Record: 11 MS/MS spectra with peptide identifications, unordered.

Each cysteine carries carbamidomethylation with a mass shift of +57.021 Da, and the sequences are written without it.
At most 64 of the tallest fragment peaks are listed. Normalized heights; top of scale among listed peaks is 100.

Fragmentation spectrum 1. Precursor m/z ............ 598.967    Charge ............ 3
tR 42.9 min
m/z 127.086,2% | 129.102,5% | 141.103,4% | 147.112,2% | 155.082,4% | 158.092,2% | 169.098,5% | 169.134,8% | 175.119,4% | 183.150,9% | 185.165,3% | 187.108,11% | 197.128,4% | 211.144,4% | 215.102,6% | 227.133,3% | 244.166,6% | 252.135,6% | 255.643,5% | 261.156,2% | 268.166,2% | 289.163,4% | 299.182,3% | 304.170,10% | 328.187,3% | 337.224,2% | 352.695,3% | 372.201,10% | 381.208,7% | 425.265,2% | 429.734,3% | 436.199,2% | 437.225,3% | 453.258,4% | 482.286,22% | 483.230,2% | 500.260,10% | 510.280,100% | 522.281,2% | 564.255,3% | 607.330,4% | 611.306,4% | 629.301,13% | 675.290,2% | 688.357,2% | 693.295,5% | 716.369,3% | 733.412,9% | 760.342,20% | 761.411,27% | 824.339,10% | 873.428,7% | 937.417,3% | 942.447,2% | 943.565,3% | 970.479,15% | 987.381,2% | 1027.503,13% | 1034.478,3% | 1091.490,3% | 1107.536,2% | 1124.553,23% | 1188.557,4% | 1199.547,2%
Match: R[Dimethyl]GGPGGPPGPLMEQM[Oxidation]GGR
Reliability: fairly confident
Next best: none
Fragment annotation:
m/z 127.086,2% (GP-CO internal) | 129.102,5% (?) | 141.103,4% (?) | 147.112,2% (?) | 155.082,4% (GP internal) | 158.092,2% (y1-NH3) | 169.098,5% (?) | 169.134,8% (?) | 175.119,4% (y1) | 183.150,9% (PL-CO internal) | 185.165,3% (?) | 187.108,11% (?) | 197.128,4% (?) | 211.144,4% (PL internal) | 215.102,6% (?) | 227.133,3% (b5^2) | 244.166,6% (?) | 252.135,6% (GPP internal) | 255.643,5% (b6^2) | 261.156,2% (?) | 268.166,2% (GPL internal) | 289.163,4% (y3) | 299.182,3% (b3) | 304.170,10% (b7^2) | 328.187,3% (?) | 337.224,2% (?) | 352.695,3% (b8^2) | 372.201,10% (b9-H2O^2) | 381.208,7% (b9^2) | 425.265,2% (a5) | 429.734,3% (b10^2) | 436.199,2% (y4) | 437.225,3% (?) | 453.258,4% (b5) | 482.286,22% (a6) | 483.230,2% (?) | 500.260,10% (y5-CH4SO) | 510.280,100% (b6) | 522.281,2% (?) | 564.255,3% (y5) | 607.330,4% (b7) | 611.306,4% (?) | 629.301,13% (y6-CH4SO) | 675.290,2% (y6-H2O) | 688.357,2% (?) | 693.295,5% (y6) | 716.369,3% (?) | 733.412,9% (a9) | 760.342,20% (y7-CH4SO) | 761.411,27% (b9) | 824.339,10% (y7) | 873.428,7% (y8-CH4SO) | 937.417,3% (y8) | 942.447,2% (?) | 943.565,3% (?) | 970.479,15% (y9-CH4SO) | 987.381,2% (?) | 1027.503,13% (y10-CH4SO) | 1034.478,3% (y9) | 1091.490,3% (y10) | 1107.536,2% (?) | 1124.553,23% (y11-CH4SO) | 1188.557,4% (y11) | 1199.547,2% (?)

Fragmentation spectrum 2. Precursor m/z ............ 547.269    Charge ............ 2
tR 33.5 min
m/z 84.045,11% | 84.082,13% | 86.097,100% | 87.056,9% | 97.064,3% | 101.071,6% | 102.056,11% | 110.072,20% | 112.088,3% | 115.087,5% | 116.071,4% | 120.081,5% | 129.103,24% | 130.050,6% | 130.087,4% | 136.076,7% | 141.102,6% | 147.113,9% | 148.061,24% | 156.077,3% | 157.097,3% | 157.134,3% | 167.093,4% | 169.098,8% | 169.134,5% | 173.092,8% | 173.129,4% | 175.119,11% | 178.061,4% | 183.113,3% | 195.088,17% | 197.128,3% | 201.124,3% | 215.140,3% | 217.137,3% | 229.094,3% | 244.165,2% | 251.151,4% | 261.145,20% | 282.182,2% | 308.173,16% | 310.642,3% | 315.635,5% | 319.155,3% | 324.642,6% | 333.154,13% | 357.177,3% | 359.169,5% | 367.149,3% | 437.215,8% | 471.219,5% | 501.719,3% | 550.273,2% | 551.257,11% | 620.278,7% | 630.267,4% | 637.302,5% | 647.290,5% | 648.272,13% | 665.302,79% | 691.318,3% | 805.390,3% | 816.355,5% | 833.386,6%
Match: GHLENNPALE
Reliability: confident
Next best: none
Fragment annotation:
m/z 84.045,11% (immonium E-H2O) | 84.082,13% (?) | 86.097,100% (immonium L/I) | 87.056,9% (immonium N) | 97.064,3% (?) | 101.071,6% (?) | 102.056,11% (immonium E) | 110.072,20% (immonium H) | 112.088,3% (?) | 115.087,5% (?) | 116.071,4% (?) | 120.081,5% (?) | 129.103,24% (?) | 130.050,6% (y1-H2O) | 130.087,4% (?) | 136.076,7% (?) | 141.102,6% (PA-CO internal) | 147.113,9% (?) | 148.061,24% (y1) | 156.077,3% (?) | 157.097,3% (?) | 157.134,3% (?) | 167.093,4% (a2) | 169.098,8% (PA internal) | 169.134,5% (?) | 173.092,8% (?) | 173.129,4% (?) | 175.119,11% (?) | 178.061,4% (?) | 183.113,3% (?) | 195.088,17% (b2) | 197.128,3% (?) | 201.124,3% (?) | 215.140,3% (?) | 217.137,3% (?) | 229.094,3% (NN internal) | 244.165,2% (?) | 251.151,4% (HL internal) | 261.145,20% (y2) | 282.182,2% (PAL internal) | 308.173,16% (b3) | 310.642,3% (?) | 315.635,5% (?) | 319.155,3% (?) | 324.642,6% (b6-NH3^2) | 333.154,13% (b6^2) | 357.177,3% (LEN internal) | 359.169,5% (?) | 367.149,3% (?) | 437.215,8% (b4) | 471.219,5% (LENN internal) | 501.719,3% (?) | 550.273,2% (?) | 551.257,11% (b5) | 620.278,7% (?) | 630.267,4% (?) | 637.302,5% (a6) | 647.290,5% (b6-H2O) | 648.272,13% (b6-NH3) | 665.302,79% (b6) | 691.318,3% (?) | 805.390,3% (?) | 816.355,5% (b8-NH3) | 833.386,6% (b8)

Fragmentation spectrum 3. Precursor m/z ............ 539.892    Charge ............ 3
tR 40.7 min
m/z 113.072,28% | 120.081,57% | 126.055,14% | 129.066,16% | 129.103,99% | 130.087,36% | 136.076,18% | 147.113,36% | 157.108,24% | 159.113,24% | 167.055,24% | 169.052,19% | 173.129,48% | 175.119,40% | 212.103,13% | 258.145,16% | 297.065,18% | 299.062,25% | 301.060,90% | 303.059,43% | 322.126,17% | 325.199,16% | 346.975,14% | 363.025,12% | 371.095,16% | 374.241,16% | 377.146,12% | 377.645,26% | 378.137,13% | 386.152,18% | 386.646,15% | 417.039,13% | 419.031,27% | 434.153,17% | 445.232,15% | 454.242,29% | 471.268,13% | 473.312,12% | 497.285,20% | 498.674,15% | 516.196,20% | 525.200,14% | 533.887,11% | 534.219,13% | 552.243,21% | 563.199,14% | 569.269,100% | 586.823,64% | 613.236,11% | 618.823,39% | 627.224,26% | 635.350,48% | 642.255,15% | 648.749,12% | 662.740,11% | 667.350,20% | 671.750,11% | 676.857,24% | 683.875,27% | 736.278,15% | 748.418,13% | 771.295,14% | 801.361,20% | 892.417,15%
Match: RPAEDMEEEQAFK + a calcium ion in place of two protons (+37.947 Da) (site open)
Reliability: fairly confident
Next best: none
Fragment annotation:
m/z 113.072,28% (?) | 120.081,57% (immonium F) | 126.055,14% (?) | 129.066,16% (?) | 129.103,99% (y1-H2O) | 130.087,36% (y1-NH3) | 136.076,18% (?) | 147.113,36% (y1) | 157.108,24% (?) | 159.113,24% (?) | 167.055,24% (?) | 169.052,19% (?) | 173.129,48% (?) | 175.119,40% (?) | 212.103,13% (?) | 258.145,16% (?) | 297.065,18% (?) | 299.062,25% (?) | 301.060,90% (?) | 303.059,43% (?) | 322.126,17% (?) | 325.199,16% (b3) | 346.975,14% (?) | 363.025,12% (?) | 371.095,16% (?) | 374.241,16% (?) | 377.146,12% (?) | 377.645,26% (?) | 378.137,13% (?) | 386.152,18% (?) | 386.646,15% (?) | 417.039,13% (?) | 419.031,27% (?) | 434.153,17% (b7^2) | 445.232,15% (?) | 454.242,29% (b4) | 471.268,13% (?) | 473.312,12% (?) | 497.285,20% (?) | 498.674,15% (b8^2) | 516.196,20% (y8-H2O^2) | 525.200,14% (y8^2) | 533.887,11% (prec-H2O^3) | 534.219,13% (prec-NH3^3) | 552.243,21% (b5-NH3) | 563.199,14% (b9^2) | 569.269,100% (b5) | 586.823,64% (?) | 613.236,11% (?) | 618.823,39% (?) | 627.224,26% (b10^2) | 635.350,48% (?) | 642.255,15% (?) | 648.749,12% (?) | 662.740,11% (b11^2) | 667.350,20% (?) | 671.750,11% (?) | 676.857,24% (?) | 683.875,27% (?) | 736.278,15% (b12^2) | 748.418,13% (?) | 771.295,14% (?) | 801.361,20% (?) | 892.417,15% (?)

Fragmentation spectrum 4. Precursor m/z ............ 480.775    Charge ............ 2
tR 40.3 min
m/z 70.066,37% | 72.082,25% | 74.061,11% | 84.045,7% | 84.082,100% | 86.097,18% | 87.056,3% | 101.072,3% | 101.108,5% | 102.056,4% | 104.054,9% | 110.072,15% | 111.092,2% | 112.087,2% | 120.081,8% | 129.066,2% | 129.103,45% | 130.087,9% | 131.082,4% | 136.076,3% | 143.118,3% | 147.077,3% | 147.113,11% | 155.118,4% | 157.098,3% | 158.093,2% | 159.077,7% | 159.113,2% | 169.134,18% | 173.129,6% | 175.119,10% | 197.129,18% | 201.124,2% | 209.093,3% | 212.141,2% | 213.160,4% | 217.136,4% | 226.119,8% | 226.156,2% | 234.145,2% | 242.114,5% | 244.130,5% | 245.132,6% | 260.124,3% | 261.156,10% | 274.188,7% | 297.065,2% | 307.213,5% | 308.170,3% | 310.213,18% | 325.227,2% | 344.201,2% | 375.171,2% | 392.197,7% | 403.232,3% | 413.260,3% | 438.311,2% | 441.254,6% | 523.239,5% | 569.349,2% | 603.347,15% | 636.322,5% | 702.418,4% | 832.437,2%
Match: KPVLMMNK
Reliability: confident
Next best: none
Fragment annotation:
m/z 70.066,37% (immonium P) | 72.082,25% (immonium V) | 74.061,11% (?) | 84.045,7% (?) | 84.082,100% (immonium K-NH3) | 86.097,18% (immonium L/I) | 87.056,3% (immonium N) | 101.072,3% (?) | 101.108,5% (a1) | 102.056,4% (?) | 104.054,9% (immonium M) | 110.072,15% (?) | 111.092,2% (?) | 112.087,2% (?) | 120.081,8% (?) | 129.066,2% (?) | 129.103,45% (y1-H2O) | 130.087,9% (y1-NH3) | 131.082,4% (?) | 136.076,3% (?) | 143.118,3% (?) | 147.077,3% (?) | 147.113,11% (y1) | 155.118,4% (?) | 157.098,3% (?) | 158.093,2% (?) | 159.077,7% (?) | 159.113,2% (?) | 169.134,18% (?) | 173.129,6% (?) | 175.119,10% (?) | 197.129,18% (?) | 201.124,2% (?) | 209.093,3% (?) | 212.141,2% (?) | 213.160,4% (?) | 217.136,4% (?) | 226.119,8% (?) | 226.156,2% (b2) | 234.145,2% (?) | 242.114,5% (?) | 244.130,5% (y2-NH3) | 245.132,6% (?) | 260.124,3% (?) | 261.156,10% (y2) | 274.188,7% (?) | 297.065,2% (?) | 307.213,5% (b3-H2O) | 308.170,3% (?) | 310.213,18% (PVL internal) | 325.227,2% (b3) | 344.201,2% (VLM internal) | 375.171,2% (y3-NH3) | 392.197,7% (y3) | 403.232,3% (?) | 413.260,3% (?) | 438.311,2% (b4) | 441.254,6% (PVLM internal) | 523.239,5% (y4) | 569.349,2% (b5) | 603.347,15% (?) | 636.322,5% (y5) | 702.418,4% (?) | 832.437,2% (y7)

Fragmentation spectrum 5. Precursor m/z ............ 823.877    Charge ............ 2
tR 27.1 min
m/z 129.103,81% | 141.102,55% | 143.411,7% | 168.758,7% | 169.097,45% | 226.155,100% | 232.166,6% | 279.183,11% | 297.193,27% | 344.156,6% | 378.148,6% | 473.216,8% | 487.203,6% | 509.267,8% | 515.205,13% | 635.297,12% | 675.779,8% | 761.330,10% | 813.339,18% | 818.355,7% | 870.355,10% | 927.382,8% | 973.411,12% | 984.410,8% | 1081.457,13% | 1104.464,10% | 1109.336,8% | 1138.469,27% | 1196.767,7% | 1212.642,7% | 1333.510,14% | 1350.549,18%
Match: APKPDGPGGGPGGSHMGGN
Reliability: confident
Next best: none
Fragment annotation:
m/z 129.103,81% (?) | 141.102,55% (a2) | 143.411,7% (?) | 168.758,7% (?) | 169.097,45% (b2) | 226.155,100% (PK internal) | 232.166,6% (?) | 279.183,11% (b3-H2O) | 297.193,27% (b3) | 344.156,6% (?) | 378.148,6% (y4) | 473.216,8% (?) | 487.203,6% (?) | 509.267,8% (b5) | 515.205,13% (y5) | 635.297,12% (b15^2) | 675.779,8% (y16^2) | 761.330,10% (?) | 813.339,18% (y9) | 818.355,7% (?) | 870.355,10% (y10) | 927.382,8% (y11) | 973.411,12% (?) | 984.410,8% (y12) | 1081.457,13% (y13) | 1104.464,10% (?) | 1109.336,8% (?) | 1138.469,27% (y14) | 1196.767,7% (?) | 1212.642,7% (?) | 1333.510,14% (y16-NH3) | 1350.549,18% (y16)

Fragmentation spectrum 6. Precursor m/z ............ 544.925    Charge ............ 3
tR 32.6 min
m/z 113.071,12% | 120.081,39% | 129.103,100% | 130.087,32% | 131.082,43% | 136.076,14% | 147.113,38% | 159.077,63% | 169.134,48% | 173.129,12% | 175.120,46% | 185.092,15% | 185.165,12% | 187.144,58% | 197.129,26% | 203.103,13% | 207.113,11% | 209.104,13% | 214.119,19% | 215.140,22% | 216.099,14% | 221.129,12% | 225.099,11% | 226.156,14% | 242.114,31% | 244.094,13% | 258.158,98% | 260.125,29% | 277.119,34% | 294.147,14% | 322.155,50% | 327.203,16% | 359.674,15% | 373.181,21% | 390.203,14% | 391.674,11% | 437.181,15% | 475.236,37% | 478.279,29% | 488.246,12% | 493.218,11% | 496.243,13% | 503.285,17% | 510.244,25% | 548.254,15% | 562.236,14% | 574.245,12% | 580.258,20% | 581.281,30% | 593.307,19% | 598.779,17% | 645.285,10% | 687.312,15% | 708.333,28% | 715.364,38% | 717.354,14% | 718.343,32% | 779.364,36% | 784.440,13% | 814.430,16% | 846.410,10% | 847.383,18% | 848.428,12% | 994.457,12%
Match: TGTITTFEHAHN[Deamidated]M[Oxidation]R
Reliability: confident
Next best: none
Fragment annotation:
m/z 113.071,12% (?) | 120.081,39% (immonium F) | 129.103,100% (?) | 130.087,32% (?) | 131.082,43% (a2) | 136.076,14% (?) | 147.113,38% (?) | 159.077,63% (b2) | 169.134,48% (?) | 173.129,12% (?) | 175.120,46% (y1) | 185.092,15% (?) | 185.165,12% (?) | 187.144,58% (?) | 197.129,26% (?) | 203.103,13% (?) | 207.113,11% (?) | 209.104,13% (?) | 214.119,19% (?) | 215.140,22% (?) | 216.099,14% (?) | 221.129,12% (?) | 225.099,11% (?) | 226.156,14% (?) | 242.114,31% (b3-H2O) | 244.094,13% (?) | 258.158,98% (y2-CH4SO) | 260.125,29% (b3) | 277.119,34% (?) | 294.147,14% (?) | 322.155,50% (y2) | 327.203,16% (?) | 359.674,15% (y6-CH4SO^2) | 373.181,21% (?) | 390.203,14% (?) | 391.674,11% (y6^2) | 437.181,15% (y3) | 475.236,37% (?) | 478.279,29% (?) | 488.246,12% (?) | 493.218,11% (?) | 496.243,13% (?) | 503.285,17% (?) | 510.244,25% (y4-CH4SO) | 548.254,15% (y9-CH4SO^2) | 562.236,14% (?) | 574.245,12% (y4) | 580.258,20% (y9^2) | 581.281,30% (y5-CH4SO) | 593.307,19% (?) | 598.779,17% (b11^2) | 645.285,10% (y5) | 687.312,15% (y11^2) | 708.333,28% (?) | 715.364,38% (?) | 717.354,14% (?) | 718.343,32% (y6-CH4SO) | 779.364,36% (?) | 784.440,13% (?) | 814.430,16% (?) | 846.410,10% (?) | 847.383,18% (y7-CH4SO) | 848.428,12% (?) | 994.457,12% (y8-CH4SO)

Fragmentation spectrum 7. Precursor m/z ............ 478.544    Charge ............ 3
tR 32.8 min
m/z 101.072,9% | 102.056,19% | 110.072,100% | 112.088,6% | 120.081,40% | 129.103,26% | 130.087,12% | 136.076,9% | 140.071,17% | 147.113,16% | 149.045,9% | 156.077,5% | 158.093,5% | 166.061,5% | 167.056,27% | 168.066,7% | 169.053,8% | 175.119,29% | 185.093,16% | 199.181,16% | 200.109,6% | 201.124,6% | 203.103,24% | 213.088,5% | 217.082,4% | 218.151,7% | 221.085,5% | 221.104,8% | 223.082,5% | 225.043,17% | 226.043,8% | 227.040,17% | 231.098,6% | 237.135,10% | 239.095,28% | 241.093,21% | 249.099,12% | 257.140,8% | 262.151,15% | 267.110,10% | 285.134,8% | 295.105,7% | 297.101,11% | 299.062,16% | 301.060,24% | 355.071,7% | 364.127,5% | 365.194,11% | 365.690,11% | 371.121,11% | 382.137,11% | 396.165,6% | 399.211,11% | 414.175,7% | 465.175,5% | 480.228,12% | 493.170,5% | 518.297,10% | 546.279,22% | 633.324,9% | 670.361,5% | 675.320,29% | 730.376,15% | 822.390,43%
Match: TEDEHFEFHSR
Reliability: confident
Next best: none
Fragment annotation:
m/z 101.072,9% (?) | 102.056,19% (immonium E) | 110.072,100% (immonium H) | 112.088,6% (immonium R-NH3) | 120.081,40% (immonium F) | 129.103,26% (?) | 130.087,12% (?) | 136.076,9% (?) | 140.071,17% (?) | 147.113,16% (?) | 149.045,9% (?) | 156.077,5% (?) | 158.093,5% (y1-NH3) | 166.061,5% (?) | 167.056,27% (?) | 168.066,7% (?) | 169.053,8% (?) | 175.119,29% (y1) | 185.093,16% (?) | 199.181,16% (?) | 200.109,6% (y3^2) | 201.124,6% (?) | 203.103,24% (a2) | 213.088,5% (b2-H2O) | 217.082,4% (?) | 218.151,7% (?) | 221.085,5% (?) | 221.104,8% (?) | 223.082,5% (?) | 225.043,17% (?) | 226.043,8% (?) | 227.040,17% (?) | 231.098,6% (b2) | 237.135,10% (?) | 239.095,28% (?) | 241.093,21% (?) | 249.099,12% (?) | 257.140,8% (?) | 262.151,15% (y2) | 267.110,10% (?) | 285.134,8% (?) | 295.105,7% (?) | 297.101,11% (?) | 299.062,16% (?) | 301.060,24% (?) | 355.071,7% (?) | 364.127,5% (DEH-H2O internal) | 365.194,11% (?) | 365.690,11% (?) | 371.121,11% (?) | 382.137,11% (DEH internal) | 396.165,6% (EHF-H2O internal) | 399.211,11% (y3) | 414.175,7% (EHF internal) | 465.175,5% (?) | 480.228,12% (y7^2) | 493.170,5% (?) | 518.297,10% (?) | 546.279,22% (y4) | 633.324,9% (?) | 670.361,5% (?) | 675.320,29% (y5) | 730.376,15% (?) | 822.390,43% (y6)

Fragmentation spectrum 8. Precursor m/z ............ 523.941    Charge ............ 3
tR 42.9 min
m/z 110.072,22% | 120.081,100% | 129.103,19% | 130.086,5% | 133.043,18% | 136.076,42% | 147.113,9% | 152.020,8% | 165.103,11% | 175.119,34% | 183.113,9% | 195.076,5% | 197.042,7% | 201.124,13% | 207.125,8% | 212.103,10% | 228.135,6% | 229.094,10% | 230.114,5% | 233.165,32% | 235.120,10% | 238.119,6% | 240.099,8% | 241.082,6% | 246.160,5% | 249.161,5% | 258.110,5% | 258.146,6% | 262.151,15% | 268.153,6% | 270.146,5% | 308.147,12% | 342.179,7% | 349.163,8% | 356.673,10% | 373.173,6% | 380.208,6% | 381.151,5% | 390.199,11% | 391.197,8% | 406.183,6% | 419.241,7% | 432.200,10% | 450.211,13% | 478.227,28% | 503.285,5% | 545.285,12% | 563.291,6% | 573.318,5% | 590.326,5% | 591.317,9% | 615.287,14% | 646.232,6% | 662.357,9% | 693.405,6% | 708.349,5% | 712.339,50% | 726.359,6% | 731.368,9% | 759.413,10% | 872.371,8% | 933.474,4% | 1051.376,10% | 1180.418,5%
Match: PNHTIYINNLNEK
Reliability: confident
Next best: none
Fragment annotation:
m/z 110.072,22% (immonium H) | 120.081,100% (?) | 129.103,19% (y1-H2O) | 130.086,5% (y1-NH3) | 133.043,18% (?) | 136.076,42% (immonium Y) | 147.113,9% (y1) | 152.020,8% (?) | 165.103,11% (?) | 175.119,34% (?) | 183.113,9% (?) | 195.076,5% (b2-NH3) | 197.042,7% (?) | 201.124,13% (?) | 207.125,8% (?) | 212.103,10% (b2) | 228.135,6% (?) | 229.094,10% (?) | 230.114,5% (?) | 233.165,32% (?) | 235.120,10% (?) | 238.119,6% (?) | 240.099,8% (?) | 241.082,6% (?) | 246.160,5% (?) | 249.161,5% (?) | 258.110,5% (?) | 258.146,6% (y2-H2O) | 262.151,15% (?) | 268.153,6% (?) | 270.146,5% (?) | 308.147,12% (?) | 342.179,7% (INN internal) | 349.163,8% (b3) | 356.673,10% (?) | 373.173,6% (y3-NH3) | 380.208,6% (?) | 381.151,5% (?) | 390.199,11% (y3) | 391.197,8% (YIN internal) | 406.183,6% (?) | 419.241,7% (?) | 432.200,10% (b4-H2O) | 450.211,13% (b4) | 478.227,28% (?) | 503.285,5% (y4) | 545.285,12% (b5-H2O) | 563.291,6% (b5) | 573.318,5% (?) | 590.326,5% (?) | 591.317,9% (?) | 615.287,14% (?) | 646.232,6% (?) | 662.357,9% (?) | 693.405,6% (?) | 708.349,5% (b6-H2O) | 712.339,50% (?) | 726.359,6% (b6) | 731.368,9% (y6) | 759.413,10% (?) | 872.371,8% (?) | 933.474,4% (?) | 1051.376,10% (?) | 1180.418,5% (?)

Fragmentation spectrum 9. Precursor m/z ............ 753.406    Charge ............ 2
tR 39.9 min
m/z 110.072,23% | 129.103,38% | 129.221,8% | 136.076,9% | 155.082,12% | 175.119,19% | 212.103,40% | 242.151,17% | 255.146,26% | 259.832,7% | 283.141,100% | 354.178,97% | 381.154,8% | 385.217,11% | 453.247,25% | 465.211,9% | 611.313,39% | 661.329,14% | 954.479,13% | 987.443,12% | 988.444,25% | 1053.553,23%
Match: [Delta:H(2)C(2)]-AGGAAVVITEPEHTK
Reliability: fairly confident
Next best: none
Fragment annotation:
m/z 110.072,23% (immonium H) | 129.103,38% (y1-H2O) | 129.221,8% (?) | 136.076,9% (?) | 155.082,12% (b2) | 175.119,19% (?) | 212.103,40% (b3) | 242.151,17% (AAV internal) | 255.146,26% (a4) | 259.832,7% (?) | 283.141,100% (b4) | 354.178,97% (b5) | 381.154,8% (?) | 385.217,11% (y3) | 453.247,25% (b6) | 465.211,9% (PEHT internal) | 611.313,39% (y5) | 661.329,14% (?) | 954.479,13% (y8) | 987.443,12% (?) | 988.444,25% (?) | 1053.553,23% (y9)

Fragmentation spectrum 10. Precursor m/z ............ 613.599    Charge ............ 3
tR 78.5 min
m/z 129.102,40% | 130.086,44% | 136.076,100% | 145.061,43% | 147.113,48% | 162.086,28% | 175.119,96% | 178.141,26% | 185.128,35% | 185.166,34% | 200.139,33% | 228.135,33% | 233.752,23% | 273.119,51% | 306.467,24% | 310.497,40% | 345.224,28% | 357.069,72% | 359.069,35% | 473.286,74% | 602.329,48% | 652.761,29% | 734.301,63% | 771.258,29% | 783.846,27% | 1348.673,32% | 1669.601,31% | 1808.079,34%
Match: SGQVYSFGCNDEGALGR and a sodium ion in place of a proton (+21.982 Da), position not fixed by the fragments
Reliability: fairly confident
Next best: none
Fragment annotation:
m/z 129.102,40% (?) | 130.086,44% (?) | 136.076,100% (immonium Y) | 145.061,43% (b2) | 147.113,48% (?) | 162.086,28% (?) | 175.119,96% (y1) | 178.141,26% (?) | 185.128,35% (AL internal) | 185.166,34% (?) | 200.139,33% (QV-CO internal) | 228.135,33% (QV internal) | 233.752,23% (?) | 273.119,51% (b3) | 306.467,24% (?) | 310.497,40% (?) | 345.224,28% (y3) | 357.069,72% (?) | 359.069,35% (?) | 473.286,74% (y5) | 602.329,48% (y6) | 652.761,29% (?) | 734.301,63% (y13^2) | 771.258,29% (?) | 783.846,27% (?) | 1348.673,32% (?) | 1669.601,31% (?) | 1808.079,34% (?)

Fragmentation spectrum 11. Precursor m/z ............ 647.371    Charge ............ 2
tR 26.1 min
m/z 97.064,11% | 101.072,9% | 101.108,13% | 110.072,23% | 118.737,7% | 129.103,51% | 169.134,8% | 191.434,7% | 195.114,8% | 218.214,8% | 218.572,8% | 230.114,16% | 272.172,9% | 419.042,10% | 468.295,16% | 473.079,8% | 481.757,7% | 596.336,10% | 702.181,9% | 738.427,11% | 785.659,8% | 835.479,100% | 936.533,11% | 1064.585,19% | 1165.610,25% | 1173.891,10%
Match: KTQTPAAQPVPR
Reliability: confident
Next best: none
Fragment annotation:
m/z 97.064,11% (?) | 101.072,9% (immonium Q) | 101.108,13% (a1) | 110.072,23% (?) | 118.737,7% (?) | 129.103,51% (?) | 169.134,8% (?) | 191.434,7% (?) | 195.114,8% (?) | 218.214,8% (?) | 218.572,8% (?) | 230.114,16% (TQ internal) | 272.172,9% (y2) | 419.042,10% (?) | 468.295,16% (y4) | 473.079,8% (?) | 481.757,7% (?) | 596.336,10% (?) | 702.181,9% (?) | 738.427,11% (y7) | 785.659,8% (?) | 835.479,100% (y8) | 936.533,11% (y9) | 1064.585,19% (y10) | 1165.610,25% (?) | 1173.891,10% (?)

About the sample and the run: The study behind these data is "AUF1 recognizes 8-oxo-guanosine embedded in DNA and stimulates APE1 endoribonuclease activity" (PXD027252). This sample is of Homo sapiens origin. Cleaved with trypsin. Fragmentation was carried out by HCD, with Q Exactive as the instrument.